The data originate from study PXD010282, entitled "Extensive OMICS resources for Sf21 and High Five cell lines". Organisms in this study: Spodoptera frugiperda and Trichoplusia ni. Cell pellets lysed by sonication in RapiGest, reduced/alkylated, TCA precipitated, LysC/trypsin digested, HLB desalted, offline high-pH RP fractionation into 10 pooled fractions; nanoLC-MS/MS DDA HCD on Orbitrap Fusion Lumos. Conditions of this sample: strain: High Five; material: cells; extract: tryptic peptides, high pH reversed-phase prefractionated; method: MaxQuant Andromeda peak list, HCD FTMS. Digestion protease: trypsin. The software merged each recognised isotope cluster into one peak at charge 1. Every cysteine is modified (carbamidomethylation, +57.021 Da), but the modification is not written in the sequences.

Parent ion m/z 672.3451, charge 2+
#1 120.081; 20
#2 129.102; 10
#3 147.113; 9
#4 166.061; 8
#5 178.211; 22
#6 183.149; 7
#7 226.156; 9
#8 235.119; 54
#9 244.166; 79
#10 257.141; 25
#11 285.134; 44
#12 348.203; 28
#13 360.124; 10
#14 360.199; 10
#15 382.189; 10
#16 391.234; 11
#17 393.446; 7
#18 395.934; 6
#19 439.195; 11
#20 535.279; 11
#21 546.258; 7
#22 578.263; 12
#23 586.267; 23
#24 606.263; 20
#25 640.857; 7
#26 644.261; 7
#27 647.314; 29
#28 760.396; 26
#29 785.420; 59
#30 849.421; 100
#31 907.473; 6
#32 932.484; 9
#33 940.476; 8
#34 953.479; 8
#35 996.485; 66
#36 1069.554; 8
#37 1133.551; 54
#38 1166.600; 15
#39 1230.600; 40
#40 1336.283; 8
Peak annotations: 120.081 [imm. F], 129.102 [y1-H2O], 147.113 [y1], 183.149 [a2], 226.156 [y2-H2O], 235.119 [internal PH], 244.166 [y2], 257.141 [internal HF-CO], 285.134 [internal HF], 348.203 [b3], 360.124 [internal PDM[Oxidation]], 382.189 [internal PHF], 391.234 [y3], 606.263 [internal PDM[Oxidation]VF], 785.420 [y7-CH4SO], 849.421 [y7], 932.484 [y8-CH4SO], 996.485 [y8], 1069.554 [y9-CH4SO], 1133.551 [y9], 1166.600 [y10-CH4SO], 1230.600 [y10]
Assignment: IPHFPDM[Oxidation]VFPK, 99%
Modified residues: oxidation on M7
Chemical formula: C65H94N14O15S
Calculated monoisotopic mass: 1342.6744 Da
Matched intensity: 76%
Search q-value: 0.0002
Precursor neutral mass: 1342.676 Da